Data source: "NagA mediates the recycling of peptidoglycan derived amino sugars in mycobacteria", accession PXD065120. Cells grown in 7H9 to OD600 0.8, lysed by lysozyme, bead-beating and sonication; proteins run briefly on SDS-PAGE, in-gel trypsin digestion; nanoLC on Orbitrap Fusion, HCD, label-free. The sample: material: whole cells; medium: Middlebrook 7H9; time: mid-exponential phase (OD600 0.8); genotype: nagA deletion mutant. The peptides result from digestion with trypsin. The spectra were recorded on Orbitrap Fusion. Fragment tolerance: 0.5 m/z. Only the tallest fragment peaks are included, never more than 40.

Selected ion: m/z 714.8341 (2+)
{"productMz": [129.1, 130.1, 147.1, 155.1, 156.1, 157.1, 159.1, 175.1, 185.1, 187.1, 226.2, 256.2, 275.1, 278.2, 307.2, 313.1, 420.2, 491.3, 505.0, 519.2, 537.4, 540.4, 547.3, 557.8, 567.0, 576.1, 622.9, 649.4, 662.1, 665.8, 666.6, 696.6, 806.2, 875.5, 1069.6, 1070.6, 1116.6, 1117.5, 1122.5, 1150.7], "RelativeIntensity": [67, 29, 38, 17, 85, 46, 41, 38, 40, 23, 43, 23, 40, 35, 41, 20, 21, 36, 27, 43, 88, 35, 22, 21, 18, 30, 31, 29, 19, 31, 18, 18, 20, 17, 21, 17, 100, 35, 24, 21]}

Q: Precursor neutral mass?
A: Neutral mass: 1427.654 Da; formula: (m/z − 1.00728) × 2.

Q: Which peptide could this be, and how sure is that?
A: SPKPGSPVC(cam)PDC(cam)K 0.99

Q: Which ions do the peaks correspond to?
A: 147.1 -> y1; 307.2 -> y2; 519.2 -> y4; 875.5 -> y7; 1116.6 -> y10; 622.9 -> y11++; 185.1 -> b2; 313.1 -> b3; 1122.5 -> b11; 129.1 -> y1-H2O; 1117.5 -> y10 isotope

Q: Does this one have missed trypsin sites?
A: Missed cleavages: none.

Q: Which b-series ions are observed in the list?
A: b2, b3 and b11.